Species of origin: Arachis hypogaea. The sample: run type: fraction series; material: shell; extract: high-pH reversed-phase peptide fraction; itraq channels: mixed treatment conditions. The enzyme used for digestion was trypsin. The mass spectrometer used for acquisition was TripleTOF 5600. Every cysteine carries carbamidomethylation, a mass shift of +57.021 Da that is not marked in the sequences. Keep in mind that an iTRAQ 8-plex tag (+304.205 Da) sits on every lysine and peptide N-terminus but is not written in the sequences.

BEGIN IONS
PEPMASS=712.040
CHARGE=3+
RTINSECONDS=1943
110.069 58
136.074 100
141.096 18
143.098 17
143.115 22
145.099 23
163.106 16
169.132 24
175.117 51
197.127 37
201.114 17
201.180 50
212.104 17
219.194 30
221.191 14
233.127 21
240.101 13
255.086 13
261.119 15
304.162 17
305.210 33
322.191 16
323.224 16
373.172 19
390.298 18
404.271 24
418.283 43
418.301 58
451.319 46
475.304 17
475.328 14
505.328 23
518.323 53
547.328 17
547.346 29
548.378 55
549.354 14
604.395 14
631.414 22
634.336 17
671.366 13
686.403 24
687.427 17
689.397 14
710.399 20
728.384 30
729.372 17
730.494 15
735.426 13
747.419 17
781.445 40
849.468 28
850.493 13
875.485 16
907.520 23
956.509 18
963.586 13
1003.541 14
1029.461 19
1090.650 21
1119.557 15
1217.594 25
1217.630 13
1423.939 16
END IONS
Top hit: LEYAHPYLDGVYHPR (tentative); else LEYAHPYLDGVYYAR (tentative)
Labelled peaks, assuming the first: 110.069 imm H; 136.074 imm Y; 175.117 y1+; 390.298 a1+; 418.301 b1+; 547.346 b2+; 671.366 y5+; 710.399 b3+; 728.384 y6+; 781.445 b4+; 956.509 y8+; 1119.557 y9+